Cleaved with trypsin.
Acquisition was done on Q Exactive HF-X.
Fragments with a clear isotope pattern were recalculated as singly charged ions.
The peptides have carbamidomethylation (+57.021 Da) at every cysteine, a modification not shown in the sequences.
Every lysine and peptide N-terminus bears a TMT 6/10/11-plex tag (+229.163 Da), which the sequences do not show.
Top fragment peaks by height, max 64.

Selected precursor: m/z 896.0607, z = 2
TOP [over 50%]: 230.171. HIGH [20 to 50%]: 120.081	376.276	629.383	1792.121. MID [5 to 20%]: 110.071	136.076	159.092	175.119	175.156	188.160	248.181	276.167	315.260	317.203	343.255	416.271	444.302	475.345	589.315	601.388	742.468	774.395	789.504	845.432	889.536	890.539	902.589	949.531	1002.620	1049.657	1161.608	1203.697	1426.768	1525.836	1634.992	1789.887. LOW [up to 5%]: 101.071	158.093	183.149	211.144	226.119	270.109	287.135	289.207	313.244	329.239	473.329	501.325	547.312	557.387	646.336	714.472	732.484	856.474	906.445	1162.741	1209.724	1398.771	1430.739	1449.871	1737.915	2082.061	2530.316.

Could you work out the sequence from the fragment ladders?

The 2+ precursor at m/z 896.0607 corresponds to a neutral mass of 1790.107 Da.

The y series is read from the C-terminus and starts from water plus a proton (19.018):
y1 376.276: +357.258 = K(+229.16)
y2 475.345: +99.069 = V
y? 732.484: +257.139 = a gap (could be R + T, in either order)
y? 789.504: +57.020 = G
y? 902.589: +113.085 = L/I
y? 1049.657: +147.068 = F
y? 1162.741: +113.084 = L/I
Taking the last y ion from MH+ leaves 628.37 = a gap, not read here

b ions: N-terminus first, starting mass one proton (1.007):
b1 343.255: +342.248 = L/I with the terminal +229.16
b2 444.302: +101.047 = T
b3 501.325: +57.023 = G
b4 629.383: +128.058 = Q
b5 742.468: +113.085 = L/I
b6 889.536: +147.068 = F
b7 1002.620: +113.084 = L/I
b? 1203.697: +201.077 = a gap (could be N + S, in either order)
Gap between the last b ion and the whole peptide (MH+, less water): 569.41 = a gap, not read here

Joining the ladders at b 1203.697 and y 732.484: 144.06 = a gap (could be G + S, in either order)
Joining the ladders at b 1203.697 and y 475.345: 113.08 = L/I

Putting the steps together: LTGQLFLG[144.06 Da]LVK. This is not a full sequence. L is written for L/I.

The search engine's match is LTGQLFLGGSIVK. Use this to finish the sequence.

- GS: calculated 144.053, observed 144.06
Peptide mass: 1790.107 Da (calculated).

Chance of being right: 0.99
Peak identities: y1 +K (376.276), y2 +V (475.345), y5 +GSI (732.484), y6 +G (789.504), y7 +L (902.589), y8 +F (1049.657), y9 +L (1162.741), b1 +L (343.255), b2 +T (444.302), b3 +G (501.325), b4 +Q (629.383), b5 +L (742.468), b6 +F (889.536), b7 +L (1002.620), b10 +GGS (1203.697), y5-H2O (714.472), a1 (315.260), a3 (473.329), a4 (601.388), int TGQ (287.135), imm(Q) (101.071), imm(F) (120.081), tag ion (230.171)